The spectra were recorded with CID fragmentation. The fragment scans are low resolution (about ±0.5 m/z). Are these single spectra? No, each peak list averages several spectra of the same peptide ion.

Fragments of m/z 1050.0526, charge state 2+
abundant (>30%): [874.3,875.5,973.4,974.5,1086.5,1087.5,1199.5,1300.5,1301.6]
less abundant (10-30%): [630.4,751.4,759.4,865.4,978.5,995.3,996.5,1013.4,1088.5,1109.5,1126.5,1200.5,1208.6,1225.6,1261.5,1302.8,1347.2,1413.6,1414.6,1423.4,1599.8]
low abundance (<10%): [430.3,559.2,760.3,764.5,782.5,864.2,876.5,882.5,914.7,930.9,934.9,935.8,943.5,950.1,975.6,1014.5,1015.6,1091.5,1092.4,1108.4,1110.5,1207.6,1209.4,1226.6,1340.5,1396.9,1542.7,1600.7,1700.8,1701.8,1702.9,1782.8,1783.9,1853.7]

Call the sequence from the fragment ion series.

At charge 2+, a precursor m/z of 1050.0526 gives a neutral mass of 2098.091 Da.

y series, read from the C-terminus, beginning at water plus a proton (19.018):
y? 430.3: +411.3 = unidentified residues
y? 559.2: +128.9 = E
y? 630.4: +71.2 = A
y? 759.4: +129.0 = E
y? 874.3: +114.9 = D
y? 973.4: +99.1 = V
y? 1086.5: +113.1 = L/I
y? 1199.5: +113.0 = L/I
y? 1300.5: +101.0 = T
y? 1413.6: +113.1 = L/I
y? 1542.7: +129.1 = E
y? 1599.8: +57.1 = G
y? 1700.8: +101.0 = T
Delta (MH+ - last y): 398.3 = unidentified residues

b ions: N-terminus first, starting mass one proton (1.007):
b? 1013.4: +1012.4 = unidentified residues
b? 1126.5: +113.1 = L/I
b? 1225.6: +99.1 = V
b? 1340.5: +114.9 = D
b? 1782.8: +442.3 = unidentified residues
From the last b ion up to MH+ less water: 298.3 = unidentified residues

Across the two ladders, b 1782.8 to the complement of y 430.3: 113.0 = L/I

Combined: (398.3 Da)TGELTLLVDEAEL(298.3 Da). These steps give only the mass of each gap. L is written for L/I.

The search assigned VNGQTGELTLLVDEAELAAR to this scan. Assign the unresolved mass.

Gap 398.3 -> VNGQ (398.191)
Gap 298.3 -> AAR (298.175)
Peptide mass: 2098.091 Da (calculated).

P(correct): 99%
Annotation: y4 = 430.3, y5 = 559.2, y6 = 630.4, y7 = 759.4, y7 iso1 = 760.3, y8 = 874.3, b9-H2O = 882.5, y18^2 = 943.5, y9 = 973.4, y9 iso1 = 974.5, b10 = 1013.4, b10 iso1 = 1014.5, y10 = 1086.5, y10 iso1 = 1087.5, b11-NH3 = 1109.5, b11-NH3 iso1 = 1110.5, b11 = 1126.5, y11 = 1199.5, y11 iso1 = 1200.5, b12-H2O = 1207.6, b12-NH3 = 1208.6, b12-NH3 iso1 = 1209.4, b12 = 1225.6, b12 iso1 = 1226.6, y12 = 1300.5, y12 iso1 = 1301.6, b13 = 1340.5, y13 = 1413.6, y13 iso1 = 1414.6, y14 = 1542.7, y15 = 1599.8, y15 iso1 = 1600.7, y16 = 1700.8, y16 iso1 = 1701.8, b17 = 1782.8, b17 iso1 = 1783.9